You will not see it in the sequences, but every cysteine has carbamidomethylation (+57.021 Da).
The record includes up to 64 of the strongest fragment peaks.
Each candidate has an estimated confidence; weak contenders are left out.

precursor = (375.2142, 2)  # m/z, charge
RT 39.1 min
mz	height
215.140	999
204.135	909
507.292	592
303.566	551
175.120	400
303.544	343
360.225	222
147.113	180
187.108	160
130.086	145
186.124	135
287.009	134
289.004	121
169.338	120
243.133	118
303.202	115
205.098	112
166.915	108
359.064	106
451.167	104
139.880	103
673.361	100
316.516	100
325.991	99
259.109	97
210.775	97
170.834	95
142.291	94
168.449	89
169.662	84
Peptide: LEFGVGK
Match probability: 99%
Alternatives: none
Mods: none
Formula: C35H56N8O10
Calculated mass: 748.4119 Da
Mass error: +2.5 ppm
Bonds covered: 5 of 6
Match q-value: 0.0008
Source protein: Collagen alpha-1(XXIV) chain (COL24A1, A0A9L0RAM8)
Position in protein: 1629-1635
Protein's organism: Equus caballus
Precursor neutral mass: 748.414 Da
Order not shown by the fragments: L1-E2
Fragment annotation:
215.140,a2
204.135,y2
507.292,y5
360.225,y4
147.113,y1
187.108,y2-NH3
130.086,y1-NH3
186.124,y2-H2O
243.133,b2
303.202,y3
205.098,internal FG

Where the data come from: Sample organism: Equus caballus. Conditions of this sample: material: dentin. The proteins were cleaved with trypsin. Instrument | Q Exactive HF.